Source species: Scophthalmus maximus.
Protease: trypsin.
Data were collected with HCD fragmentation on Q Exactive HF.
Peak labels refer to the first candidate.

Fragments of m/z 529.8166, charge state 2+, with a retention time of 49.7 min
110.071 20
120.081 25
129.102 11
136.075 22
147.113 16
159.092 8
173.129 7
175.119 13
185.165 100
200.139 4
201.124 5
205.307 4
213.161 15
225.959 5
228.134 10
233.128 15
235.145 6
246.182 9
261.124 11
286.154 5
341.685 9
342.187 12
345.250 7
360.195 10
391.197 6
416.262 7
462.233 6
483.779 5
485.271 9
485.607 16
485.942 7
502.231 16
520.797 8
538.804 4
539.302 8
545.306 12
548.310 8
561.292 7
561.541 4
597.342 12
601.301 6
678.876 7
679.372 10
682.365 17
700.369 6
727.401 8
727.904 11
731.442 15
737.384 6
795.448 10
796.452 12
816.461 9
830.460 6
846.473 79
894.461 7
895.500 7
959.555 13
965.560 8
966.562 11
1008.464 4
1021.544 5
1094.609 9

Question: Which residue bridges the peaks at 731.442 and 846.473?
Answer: A gap of 115.031 fits aspartate (D), residue mass 115.027.

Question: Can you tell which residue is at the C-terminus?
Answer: Lysine (K)

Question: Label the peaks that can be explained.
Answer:
129.10  y1-18
147.11  y1
159.09  immonium W
185.17  a2
213.16  b2
246.18  y2
345.25  y3
502.23  int DSIW
731.44  y6
795.45  b7-18
846.47  y7
959.56  y8

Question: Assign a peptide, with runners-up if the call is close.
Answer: VIDSIWVVK, 99%
Likely co-fragmented peptide: MPYVQAVIHEIQR [z=3] - y1 175.12, y3 416.26, y4 545.31, y5 682.37, y8 965.56